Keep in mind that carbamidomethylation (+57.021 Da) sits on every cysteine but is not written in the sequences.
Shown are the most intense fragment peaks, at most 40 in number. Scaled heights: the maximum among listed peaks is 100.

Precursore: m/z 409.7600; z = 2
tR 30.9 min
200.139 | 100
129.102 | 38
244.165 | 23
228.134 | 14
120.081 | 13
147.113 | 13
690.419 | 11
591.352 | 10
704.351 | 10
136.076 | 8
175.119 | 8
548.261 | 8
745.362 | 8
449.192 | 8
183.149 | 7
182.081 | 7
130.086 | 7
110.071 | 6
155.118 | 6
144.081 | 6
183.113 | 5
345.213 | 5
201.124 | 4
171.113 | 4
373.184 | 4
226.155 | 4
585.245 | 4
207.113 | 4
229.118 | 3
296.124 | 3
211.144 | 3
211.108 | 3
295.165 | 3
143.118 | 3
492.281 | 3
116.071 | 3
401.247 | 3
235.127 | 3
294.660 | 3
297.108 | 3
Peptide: KVVFTPK (99%)
PTMs: none; Monoisotopic mass: 817.5062 Da; Precursor mass error: -0.9 ppm; Explained intensity: 35%; Bond coverage: 6 of 6; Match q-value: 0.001; Protein: Isocitrate dehydrogenase [NADP], mitochondrial (IDH2, Q04467); Species: Bos taurus; Neutral mass: 817.505 Da; Residues the ladder does not order: none
Identified fragments: 147.113 is y1 | 244.165 is y2 | 345.213 is y3 | 492.281 is y4 | 591.352 is y5 | 690.419 is y6 | 129.102 is y1-H2O | 130.086 is y1-NH3 | 226.155 is y2-H2O | 211.144 is b2-NH3 | 401.247 is parent-NH3²⁺ | 120.081 is imm F

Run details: The sample was taken from Bos taurus. Conditions of this sample: material: rod outer segment membranes. The enzyme used for digestion was trypsin. Data were collected with HCD fragmentation on Orbitrap Exploris 480.